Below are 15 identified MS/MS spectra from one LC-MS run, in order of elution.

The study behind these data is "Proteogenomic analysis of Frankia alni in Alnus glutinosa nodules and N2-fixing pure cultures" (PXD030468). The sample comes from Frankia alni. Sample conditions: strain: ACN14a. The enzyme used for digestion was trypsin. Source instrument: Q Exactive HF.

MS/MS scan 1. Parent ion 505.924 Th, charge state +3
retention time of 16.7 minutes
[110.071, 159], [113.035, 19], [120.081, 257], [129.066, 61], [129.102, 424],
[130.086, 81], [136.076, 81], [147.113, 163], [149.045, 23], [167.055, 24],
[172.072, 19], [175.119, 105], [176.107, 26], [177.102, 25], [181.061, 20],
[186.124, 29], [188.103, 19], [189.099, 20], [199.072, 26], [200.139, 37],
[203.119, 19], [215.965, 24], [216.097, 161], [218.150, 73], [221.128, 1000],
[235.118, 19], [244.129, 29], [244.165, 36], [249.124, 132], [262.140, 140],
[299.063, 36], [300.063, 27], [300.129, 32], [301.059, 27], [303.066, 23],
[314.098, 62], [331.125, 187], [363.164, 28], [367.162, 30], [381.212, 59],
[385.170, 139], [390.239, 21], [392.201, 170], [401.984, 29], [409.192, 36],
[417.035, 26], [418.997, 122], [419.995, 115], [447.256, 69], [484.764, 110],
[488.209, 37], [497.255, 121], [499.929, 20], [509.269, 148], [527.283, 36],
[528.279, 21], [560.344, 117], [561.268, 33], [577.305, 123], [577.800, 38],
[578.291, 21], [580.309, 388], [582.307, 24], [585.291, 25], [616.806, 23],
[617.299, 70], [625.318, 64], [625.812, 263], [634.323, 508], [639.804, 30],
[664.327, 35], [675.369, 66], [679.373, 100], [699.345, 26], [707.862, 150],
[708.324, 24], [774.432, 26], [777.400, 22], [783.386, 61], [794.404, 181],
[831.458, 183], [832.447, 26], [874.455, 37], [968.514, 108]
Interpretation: TFNGQHGVDLGKDK - almost certain
Backbone bonds with an ion: 12 of 13; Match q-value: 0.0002; Order not shown by the fragments: G4-Q5
Peak assignments: 110.071 Imm-H, 120.081 Imm-F, 129.102 y1-H2O, 130.086 y1-NH3, 147.113 y1, 172.072 int(NG), 186.124 int(GK), 221.128 a2, 244.129 y2-H2O, 249.124 b2, 262.140 y2, 300.129 int(NGQ), 363.164 b3, 390.239 y3, 447.256 y4, 484.764 y9++, 560.344 y5, 577.305 y11++, 625.318 y12-H2O++, 625.812 y12-NH3++, 634.323 y12++, 675.369 y6, 699.345 y13-NH3++, 707.862 y13++, 774.432 y7, 831.458 y8, 968.514 y9

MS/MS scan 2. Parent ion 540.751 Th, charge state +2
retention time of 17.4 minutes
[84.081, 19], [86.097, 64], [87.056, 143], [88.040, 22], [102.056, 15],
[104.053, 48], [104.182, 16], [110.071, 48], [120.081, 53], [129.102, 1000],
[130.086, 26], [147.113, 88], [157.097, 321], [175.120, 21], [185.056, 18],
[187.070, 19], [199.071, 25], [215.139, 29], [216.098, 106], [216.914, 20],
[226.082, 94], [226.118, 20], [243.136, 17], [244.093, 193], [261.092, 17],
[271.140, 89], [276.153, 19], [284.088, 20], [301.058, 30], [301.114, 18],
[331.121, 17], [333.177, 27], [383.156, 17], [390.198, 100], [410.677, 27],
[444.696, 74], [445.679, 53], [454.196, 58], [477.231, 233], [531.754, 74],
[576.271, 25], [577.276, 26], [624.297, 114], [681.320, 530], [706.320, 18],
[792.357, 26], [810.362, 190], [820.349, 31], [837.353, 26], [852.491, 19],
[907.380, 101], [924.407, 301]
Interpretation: GVNEGFSGGEK - almost certain
Backbone bonds with an ion: 9 of 10; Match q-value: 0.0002; Order not shown by the fragments: G1-V2
Peak assignments: 84.081 Imm-K-NH3, 87.056 Imm-N, 102.056 Imm-E, 120.081 Imm-F, 129.102 a2, 130.086 y1-NH3, 147.113 y1, 157.097 b2, 187.070 int(EG), 216.098 int(NE-CO), 226.082 int(NE-H2O), 244.093 int(NE), 271.140 b3, 276.153 y2, 301.114 int(NEG), 333.177 y3, 383.156 b4-NH3, 390.198 y4, 454.196 y9-NH3++, 477.231 y5, 624.297 y6, 681.320 y7, 792.357 y8-H2O, 810.362 y8, 907.380 y9-NH3, 924.407 y9

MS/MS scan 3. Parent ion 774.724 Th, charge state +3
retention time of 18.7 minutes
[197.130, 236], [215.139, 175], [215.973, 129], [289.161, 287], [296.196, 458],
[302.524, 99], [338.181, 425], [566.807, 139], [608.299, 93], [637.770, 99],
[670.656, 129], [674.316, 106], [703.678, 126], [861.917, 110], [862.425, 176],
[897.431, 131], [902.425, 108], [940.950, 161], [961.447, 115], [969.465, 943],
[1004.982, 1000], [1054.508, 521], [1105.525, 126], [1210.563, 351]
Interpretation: LTVAGSASARPNGTHEVAAQDGGR - highly likely
Backbone bonds with an ion: 9 of 23; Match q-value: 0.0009; Order not shown by the fragments: L1-T2, S8-H15, E16-V17, A18-D21, G22-R24
Peak assignments: 197.130 b2-H2O, 215.139 b2, 289.161 y3, 296.196 b3-H2O, 674.316 y7, 861.917 y17++, 862.425 y17++ isotope, 897.431 y18++, 902.425 y9, 940.950 y19++, 969.465 y20++, 1004.982 y21++, 1054.508 y22++

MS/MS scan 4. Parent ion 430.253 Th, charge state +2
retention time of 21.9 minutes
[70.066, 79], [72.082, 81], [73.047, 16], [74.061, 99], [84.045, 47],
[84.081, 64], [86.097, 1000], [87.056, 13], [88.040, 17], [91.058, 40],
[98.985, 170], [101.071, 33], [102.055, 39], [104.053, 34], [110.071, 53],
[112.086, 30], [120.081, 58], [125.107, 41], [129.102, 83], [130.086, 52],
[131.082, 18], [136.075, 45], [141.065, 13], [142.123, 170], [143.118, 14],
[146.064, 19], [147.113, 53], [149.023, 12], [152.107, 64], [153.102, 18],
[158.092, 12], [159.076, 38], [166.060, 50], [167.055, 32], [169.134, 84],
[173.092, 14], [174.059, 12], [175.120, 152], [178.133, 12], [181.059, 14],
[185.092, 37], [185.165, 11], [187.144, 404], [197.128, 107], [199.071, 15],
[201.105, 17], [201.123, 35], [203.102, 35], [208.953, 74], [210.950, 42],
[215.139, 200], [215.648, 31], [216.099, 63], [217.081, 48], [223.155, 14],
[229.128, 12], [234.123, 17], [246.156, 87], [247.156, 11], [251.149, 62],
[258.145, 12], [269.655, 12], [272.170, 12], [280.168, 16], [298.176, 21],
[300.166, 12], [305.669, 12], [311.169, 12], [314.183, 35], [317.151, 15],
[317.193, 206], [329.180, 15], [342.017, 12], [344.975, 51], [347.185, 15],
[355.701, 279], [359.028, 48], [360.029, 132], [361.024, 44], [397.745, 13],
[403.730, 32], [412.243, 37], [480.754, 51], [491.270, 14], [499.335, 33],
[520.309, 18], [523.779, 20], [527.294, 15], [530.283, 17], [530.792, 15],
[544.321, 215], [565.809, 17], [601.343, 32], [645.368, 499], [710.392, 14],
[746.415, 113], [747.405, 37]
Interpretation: LTTNLAAR - almost certain
Backbone bonds with an ion: 6 of 7; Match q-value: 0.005; Order not shown by the fragments: N4-L5
Peak assignments: 74.061 Imm-T, 86.097 Imm-L/I, 87.056 Imm-N, 112.086 Imm-R-NH3, 158.092 y1-NH3, 175.120 y1, 185.092 int(TT-H2O), 187.144 a2, 197.128 b2-H2O, 203.102 int(TT), 215.139 b2, 216.099 int(TN), 229.128 y2-NH3, 246.156 y2, 298.176 b3-H2O, 300.166 y3-NH3, 311.169 int(TNL-H2O), 314.183 y6-H2O++, 317.193 y3, 329.180 int(TNL), 527.294 y5-NH3, 544.321 y5, 645.368 y6, 746.415 y7

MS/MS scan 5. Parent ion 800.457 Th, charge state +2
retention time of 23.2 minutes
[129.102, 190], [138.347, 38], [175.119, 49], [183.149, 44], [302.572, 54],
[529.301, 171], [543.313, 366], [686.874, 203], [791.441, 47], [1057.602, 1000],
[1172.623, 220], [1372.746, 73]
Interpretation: KVTVDPGASKVTIER - highly likely
Backbone bonds with an ion: 4 of 14; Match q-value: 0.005; Order not shown by the fragments: K1-V2, T3-V4, P6-E14
Peak assignments: 175.119 y1, 529.301 y10++, 543.313 b5, 686.874 y13++, 791.441 precursor-H2O++, 1057.602 y10, 1172.623 y11, 1372.746 y13

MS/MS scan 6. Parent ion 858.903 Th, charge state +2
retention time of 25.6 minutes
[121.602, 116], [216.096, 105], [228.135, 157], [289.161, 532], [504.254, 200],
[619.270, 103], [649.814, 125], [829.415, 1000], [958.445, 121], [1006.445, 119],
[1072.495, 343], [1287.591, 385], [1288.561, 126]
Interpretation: VAGAMSQNEPLDSNQR - highly likely
Backbone bonds with an ion: 7 of 15; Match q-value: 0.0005; Order not shown by the fragments: V1-G3, A4-M5, S6-Q7, P10-L11, S13-R16
Peak assignments: 216.096 int(SQ), 228.135 b3, 504.254 y4, 619.270 y5, 829.415 y7, 958.445 y8, 1072.495 y9, 1287.591 y11

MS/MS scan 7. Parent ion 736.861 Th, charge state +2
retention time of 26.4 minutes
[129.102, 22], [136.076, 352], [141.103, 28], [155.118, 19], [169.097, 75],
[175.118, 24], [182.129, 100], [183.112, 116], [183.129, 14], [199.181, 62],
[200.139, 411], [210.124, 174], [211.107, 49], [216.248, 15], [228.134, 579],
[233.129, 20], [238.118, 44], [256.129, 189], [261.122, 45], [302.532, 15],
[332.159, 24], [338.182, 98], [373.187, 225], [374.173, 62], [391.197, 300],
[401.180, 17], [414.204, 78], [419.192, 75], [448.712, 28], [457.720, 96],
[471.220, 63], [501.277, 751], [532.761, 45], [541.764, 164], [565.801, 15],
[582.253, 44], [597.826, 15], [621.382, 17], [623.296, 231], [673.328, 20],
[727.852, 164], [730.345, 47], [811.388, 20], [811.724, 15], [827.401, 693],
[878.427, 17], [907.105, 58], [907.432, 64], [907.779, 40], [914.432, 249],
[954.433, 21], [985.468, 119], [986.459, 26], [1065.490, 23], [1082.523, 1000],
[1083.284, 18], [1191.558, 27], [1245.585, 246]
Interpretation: QVYPASPGGDPTAGR - almost certain
Backbone bonds with an ion: 9 of 14; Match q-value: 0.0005; Order not shown by the fragments: Q1-V2, G9-D10, P11-G14
Peak assignments: 136.076 Imm-Y, 141.103 int(PA-CO), 169.097 int(PA), 175.118 y1, 200.139 a2, 210.124 b2-H2O, 211.107 b2-NH3, 228.134 b2, 233.129 int(YP-CO), 238.118 int(PAS-H2O), 256.129 int(PAS), 261.122 int(YP), 332.159 int(YPA), 373.187 b3-H2O, 374.173 b3-NH3, 391.197 b3, 414.204 y9++, 419.192 int(YPAS), 448.712 y10-H2O++, 457.720 y10++, 471.220 b4-NH3, 501.277 y5, 532.761 y12-H2O++, 541.764 y12++, 623.296 y13++, 673.328 y7, 727.852 precursor-H2O++, 730.345 y8, 827.401 y9, 914.432 y10, 954.433 b10-H2O, 985.468 y11, 1065.490 y12-NH3, 1082.523 y12, 1245.585 y13

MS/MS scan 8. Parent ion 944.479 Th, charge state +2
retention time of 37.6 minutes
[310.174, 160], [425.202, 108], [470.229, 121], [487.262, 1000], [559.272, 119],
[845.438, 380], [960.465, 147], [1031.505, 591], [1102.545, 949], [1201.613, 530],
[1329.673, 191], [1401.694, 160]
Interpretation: TDVTAAQVAADTGTVPNTR - highly likely
Backbone bonds with an ion: 7 of 18; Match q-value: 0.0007; Order not shown by the fragments: T1-A6, T12-V15, P16-R19
Peak assignments: 470.229 b5-H2O, 487.262 y4, 559.272 b6, 845.438 y8, 960.465 y9, 1031.505 y10, 1102.545 y11, 1201.613 y12, 1329.673 y13, 1401.694 b15

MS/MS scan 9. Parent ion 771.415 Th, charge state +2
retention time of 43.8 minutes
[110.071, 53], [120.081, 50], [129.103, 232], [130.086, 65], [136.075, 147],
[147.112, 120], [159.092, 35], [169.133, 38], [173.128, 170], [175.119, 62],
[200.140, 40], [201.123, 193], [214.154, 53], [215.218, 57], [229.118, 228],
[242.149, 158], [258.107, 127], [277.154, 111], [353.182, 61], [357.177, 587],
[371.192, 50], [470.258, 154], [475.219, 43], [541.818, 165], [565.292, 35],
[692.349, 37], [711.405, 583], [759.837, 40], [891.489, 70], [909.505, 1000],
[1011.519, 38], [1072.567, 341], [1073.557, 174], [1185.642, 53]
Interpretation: VEQLYPTPGPELAK - highly likely
Backbone bonds with an ion: 6 of 13; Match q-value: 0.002; Order not shown by the fragments: V1-E2, P6-T7, P8-A13
Peak assignments: 129.103 y1-H2O, 130.086 y1-NH3, 136.075 Imm-Y, 147.112 y1, 200.140 y2-H2O, 201.123 a2, 214.154 int(QL-CO), 229.118 b2, 242.149 int(QL), 258.107 int(EQ), 277.154 int(LY), 353.182 int(PTPG), 357.177 b3, 371.192 int(EQL), 470.258 b4, 711.405 y7, 891.489 y9-H2O, 909.505 y9, 1072.567 y10, 1185.642 y11

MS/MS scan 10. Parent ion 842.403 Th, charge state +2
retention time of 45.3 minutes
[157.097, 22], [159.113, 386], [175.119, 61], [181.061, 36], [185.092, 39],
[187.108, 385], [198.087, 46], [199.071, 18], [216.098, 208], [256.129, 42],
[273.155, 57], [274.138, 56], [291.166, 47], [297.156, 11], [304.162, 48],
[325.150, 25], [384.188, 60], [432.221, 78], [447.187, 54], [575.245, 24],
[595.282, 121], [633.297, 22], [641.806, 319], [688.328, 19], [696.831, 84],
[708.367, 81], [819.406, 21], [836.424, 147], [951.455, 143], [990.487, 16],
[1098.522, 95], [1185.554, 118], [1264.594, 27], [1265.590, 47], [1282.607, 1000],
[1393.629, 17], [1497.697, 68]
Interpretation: SVSQPSFDQLYQER - almost certain
Backbone bonds with an ion: 12 of 13; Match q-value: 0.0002; Order not shown by the fragments: S1-V2
Peak assignments: 157.097 int(PS-CO), 159.113 a2, 175.119 y1, 185.092 int(PS), 187.108 b2, 198.087 int(SQ-H2O), 216.098 int(SQ), 256.129 b3-H2O, 274.138 b3, 304.162 y2, 384.188 b4-H2O, 432.221 y3, 447.187 int(PSFD), 575.245 int(PSFDQ), 595.282 y4, 633.297 y10-NH3++, 641.806 y10++, 688.328 int(PSFDQL), 696.831 y11-H2O++, 708.367 y5, 819.406 y6-NH3, 836.424 y6, 951.455 y7, 1098.522 y8, 1185.554 y9, 1264.594 y10-H2O, 1265.590 y10-NH3, 1282.607 y10, 1393.629 y11-NH3, 1497.697 y12

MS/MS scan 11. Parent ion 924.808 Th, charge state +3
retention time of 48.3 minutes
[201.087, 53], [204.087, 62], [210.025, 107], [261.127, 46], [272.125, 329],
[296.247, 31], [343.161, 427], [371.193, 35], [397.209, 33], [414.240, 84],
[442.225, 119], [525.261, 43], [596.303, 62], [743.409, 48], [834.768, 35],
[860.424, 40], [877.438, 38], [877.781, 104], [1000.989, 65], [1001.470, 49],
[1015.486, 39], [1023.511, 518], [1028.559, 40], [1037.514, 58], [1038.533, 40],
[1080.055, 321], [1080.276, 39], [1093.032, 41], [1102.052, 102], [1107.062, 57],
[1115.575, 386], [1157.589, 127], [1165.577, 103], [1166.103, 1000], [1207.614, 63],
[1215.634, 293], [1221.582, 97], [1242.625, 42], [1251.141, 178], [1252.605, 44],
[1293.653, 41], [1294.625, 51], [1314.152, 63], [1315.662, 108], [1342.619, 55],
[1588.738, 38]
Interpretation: AAEAVTAIGNEGNRYVEAARPWDLAK - highly likely
Backbone bonds with an ion: 8 of 25; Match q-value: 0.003; Order not shown by the fragments: G9-D23, L24-K26
Peak assignments: 201.087 int(AE), 272.125 b3, 343.161 b4, 371.193 int(AEAV), 442.225 b5, 525.261 b6-H2O, 596.303 b7-H2O, 1023.511 y18++, 1080.055 y19++, 1107.062 y20-NH3++, 1115.575 y20++, 1157.589 y21-NH3++, 1166.103 y21++, 1215.634 y22++, 1221.582 b23++, 1242.625 y23-NH3++, 1251.141 y23++, 1315.662 y24++

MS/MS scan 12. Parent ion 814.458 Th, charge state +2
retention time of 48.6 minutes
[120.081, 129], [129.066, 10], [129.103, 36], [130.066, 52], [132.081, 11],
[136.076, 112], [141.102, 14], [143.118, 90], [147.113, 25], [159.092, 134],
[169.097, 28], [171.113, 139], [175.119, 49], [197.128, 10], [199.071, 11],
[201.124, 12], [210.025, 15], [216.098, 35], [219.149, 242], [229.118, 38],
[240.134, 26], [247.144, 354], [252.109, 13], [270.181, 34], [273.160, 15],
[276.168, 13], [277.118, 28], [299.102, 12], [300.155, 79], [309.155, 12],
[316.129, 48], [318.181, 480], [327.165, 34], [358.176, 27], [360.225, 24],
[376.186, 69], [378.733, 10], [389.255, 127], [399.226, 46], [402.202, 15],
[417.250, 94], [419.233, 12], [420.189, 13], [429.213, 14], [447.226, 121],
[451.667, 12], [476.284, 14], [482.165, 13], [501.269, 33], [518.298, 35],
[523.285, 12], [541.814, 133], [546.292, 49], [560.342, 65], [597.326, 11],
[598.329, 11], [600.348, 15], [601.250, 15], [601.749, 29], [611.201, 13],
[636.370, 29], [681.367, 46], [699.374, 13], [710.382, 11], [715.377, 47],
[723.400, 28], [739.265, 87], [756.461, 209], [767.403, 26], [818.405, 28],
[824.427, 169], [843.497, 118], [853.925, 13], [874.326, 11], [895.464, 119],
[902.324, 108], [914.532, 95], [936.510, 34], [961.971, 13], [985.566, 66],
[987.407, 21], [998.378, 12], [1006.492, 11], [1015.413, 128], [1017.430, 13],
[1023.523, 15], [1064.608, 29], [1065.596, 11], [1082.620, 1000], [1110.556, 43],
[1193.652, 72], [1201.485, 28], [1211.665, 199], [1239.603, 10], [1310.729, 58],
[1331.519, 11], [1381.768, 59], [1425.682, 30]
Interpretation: FVAVEPAASPVLSGGVK - almost certain
Backbone bonds with an ion: 11 of 16; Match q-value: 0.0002; Order not shown by the fragments: F1-V2, P10-V11, L12-S13, G14-V16
Peak assignments: 120.081 Imm-F, 129.103 y1-H2O, 141.102 int(PA-CO), 143.118 int(VA-CO), 147.113 y1, 169.097 int(PA), 171.113 int(VA), 197.128 int(PV), 201.124 int(LS), 219.149 a2, 229.118 int(VE), 240.134 int(PAA), 247.144 b2, 270.181 int(VAV), 300.155 int(AVE), 318.181 b3, 327.165 int(PAAS), 360.225 y4, 378.733 y8++, 389.255 a4, 399.226 int(VAVE), 417.250 b4, 518.298 a5, 523.285 int(PAASPV), 541.814 y12++, 546.292 b5, 560.342 y6, 597.326 y13-H2O++, 756.461 y8, 767.403 b8-H2O, 843.497 y9, 914.532 y10, 985.566 y11, 1064.608 y12-H2O, 1065.596 y12-NH3, 1082.620 y12, 1193.652 y13-H2O, 1211.665 y13, 1310.729 y14, 1381.768 y15

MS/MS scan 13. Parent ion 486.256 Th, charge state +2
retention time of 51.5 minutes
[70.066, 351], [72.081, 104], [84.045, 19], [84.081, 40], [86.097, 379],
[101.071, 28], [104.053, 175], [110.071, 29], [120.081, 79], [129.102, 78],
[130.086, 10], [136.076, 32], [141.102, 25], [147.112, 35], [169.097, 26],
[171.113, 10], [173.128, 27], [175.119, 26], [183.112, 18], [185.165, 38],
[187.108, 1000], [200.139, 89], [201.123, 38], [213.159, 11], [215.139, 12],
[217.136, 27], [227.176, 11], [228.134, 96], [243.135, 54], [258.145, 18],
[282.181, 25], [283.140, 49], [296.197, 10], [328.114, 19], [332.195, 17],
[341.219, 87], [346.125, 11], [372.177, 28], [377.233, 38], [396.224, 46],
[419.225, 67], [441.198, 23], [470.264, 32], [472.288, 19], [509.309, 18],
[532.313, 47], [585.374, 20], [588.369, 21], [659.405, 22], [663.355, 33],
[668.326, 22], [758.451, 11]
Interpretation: NLLEESVPA - highly likely
Backbone bonds with an ion: 4 of 8; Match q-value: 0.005; Order not shown by the fragments: N1-L2, E5-V7, P8-A9
Peak assignments: 70.066 Imm-P, 72.081 Imm-V, 84.045 Imm-E-H2O, 86.097 Imm-L/I, 169.097 y2-H2O, 187.108 y2, 200.139 a2, 215.139 int(LE-CO), 227.176 int(LL), 228.134 b2, 243.135 int(LE), 328.114 int(EES-H2O), 341.219 b3, 346.125 int(EES), 372.177 int(LEE), 470.264 b4, 668.326 b6-H2O

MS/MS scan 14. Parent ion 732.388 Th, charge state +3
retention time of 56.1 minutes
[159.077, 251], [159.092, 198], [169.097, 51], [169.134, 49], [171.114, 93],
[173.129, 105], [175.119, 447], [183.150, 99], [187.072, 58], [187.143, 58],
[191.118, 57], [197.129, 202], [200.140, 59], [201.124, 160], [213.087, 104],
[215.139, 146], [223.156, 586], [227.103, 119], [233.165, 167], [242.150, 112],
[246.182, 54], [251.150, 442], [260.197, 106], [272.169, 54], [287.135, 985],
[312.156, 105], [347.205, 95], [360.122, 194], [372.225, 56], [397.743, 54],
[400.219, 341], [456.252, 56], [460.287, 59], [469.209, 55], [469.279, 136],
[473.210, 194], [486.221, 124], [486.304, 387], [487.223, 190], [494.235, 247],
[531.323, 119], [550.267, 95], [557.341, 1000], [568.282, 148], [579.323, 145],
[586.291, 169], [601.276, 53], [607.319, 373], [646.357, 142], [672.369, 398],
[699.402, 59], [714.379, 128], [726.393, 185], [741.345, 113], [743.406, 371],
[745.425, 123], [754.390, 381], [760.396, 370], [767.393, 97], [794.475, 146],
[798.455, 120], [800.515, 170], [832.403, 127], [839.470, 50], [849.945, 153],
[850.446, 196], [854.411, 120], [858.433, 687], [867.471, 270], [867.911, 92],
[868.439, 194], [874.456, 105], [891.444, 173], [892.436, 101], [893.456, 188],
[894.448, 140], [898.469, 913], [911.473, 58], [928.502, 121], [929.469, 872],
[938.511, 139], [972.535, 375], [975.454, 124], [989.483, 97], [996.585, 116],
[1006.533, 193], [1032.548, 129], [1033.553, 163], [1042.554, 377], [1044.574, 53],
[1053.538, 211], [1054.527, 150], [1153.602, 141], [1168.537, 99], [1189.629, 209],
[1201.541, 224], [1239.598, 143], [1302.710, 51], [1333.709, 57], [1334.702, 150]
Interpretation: SAQLPPGGGQIFIADADAPTLR - almost certain
Backbone bonds with an ion: 14 of 21; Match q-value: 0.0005; Order not shown by the fragments: S1-A2, P6-Q10, P19-L21
Peak assignments: 159.077 b2, 169.097 int(AP), 175.119 y1, 187.072 int(AD), 187.143 int(TL-CO), 197.129 int(TL-H2O), 215.139 int(TL), 242.150 int(QL), 287.135 b3, 372.225 y3-NH3, 400.219 b4, 469.279 y4-NH3, 486.304 y4, 494.235 int(PPGGGQ), 557.341 y5, 672.369 y6, 743.406 y7, 849.945 y17++, 850.446 y17++ isotope, 858.433 y8, 893.456 b10, 898.469 y18++, 929.469 y9, 1006.533 b11, 1042.554 y10, 1153.602 b12, 1189.629 y11, 1302.710 y12

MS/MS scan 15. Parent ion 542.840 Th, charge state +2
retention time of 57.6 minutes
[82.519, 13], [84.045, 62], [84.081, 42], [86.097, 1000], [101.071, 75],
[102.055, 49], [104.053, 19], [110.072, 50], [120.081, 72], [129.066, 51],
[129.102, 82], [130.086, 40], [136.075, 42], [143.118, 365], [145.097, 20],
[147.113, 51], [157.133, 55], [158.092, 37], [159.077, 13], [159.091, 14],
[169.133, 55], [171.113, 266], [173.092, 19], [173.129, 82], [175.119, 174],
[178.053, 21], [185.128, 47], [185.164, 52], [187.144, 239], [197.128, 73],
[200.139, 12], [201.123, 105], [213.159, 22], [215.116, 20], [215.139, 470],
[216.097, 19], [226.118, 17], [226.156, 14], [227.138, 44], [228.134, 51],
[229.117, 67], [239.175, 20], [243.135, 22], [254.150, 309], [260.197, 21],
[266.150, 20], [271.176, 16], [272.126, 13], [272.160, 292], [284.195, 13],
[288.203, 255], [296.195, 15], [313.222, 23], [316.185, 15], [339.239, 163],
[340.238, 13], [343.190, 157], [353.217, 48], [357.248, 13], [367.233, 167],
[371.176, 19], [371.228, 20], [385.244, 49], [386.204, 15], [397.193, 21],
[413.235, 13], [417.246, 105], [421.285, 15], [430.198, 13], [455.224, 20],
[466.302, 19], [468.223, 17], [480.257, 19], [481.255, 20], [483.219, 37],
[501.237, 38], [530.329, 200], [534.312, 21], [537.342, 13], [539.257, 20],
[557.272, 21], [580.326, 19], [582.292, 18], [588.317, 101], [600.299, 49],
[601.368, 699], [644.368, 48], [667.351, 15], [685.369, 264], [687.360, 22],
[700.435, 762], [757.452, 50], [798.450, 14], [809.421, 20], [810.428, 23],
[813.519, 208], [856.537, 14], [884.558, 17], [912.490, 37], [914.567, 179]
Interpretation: GLTLVALELR - almost certain
Backbone bonds with an ion: 8 of 9; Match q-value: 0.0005; Order not shown by the fragments: G1-L2
Peak assignments: 84.045 Imm-E-H2O, 86.097 Imm-L/I, 102.055 Imm-E, 143.118 a2, 157.133 int(AL-CO), 158.092 y1-NH3, 171.113 b2, 175.119 y1, 185.128 int(AL), 185.164 int(LV-CO), 187.144 int(LT-CO), 197.128 int(LT-H2O), 213.159 int(LV), 215.139 int(LT), 243.135 int(LE), 254.150 b3-H2O, 271.176 y2-NH3, 272.160 b3, 284.195 int(LVA), 288.203 y2, 357.248 a4, 367.233 b4-H2O, 385.244 b4, 417.246 y3, 466.302 b5-H2O, 530.329 y4, 537.342 b6-H2O, 601.368 y5, 700.435 y6, 813.519 y7, 914.567 y8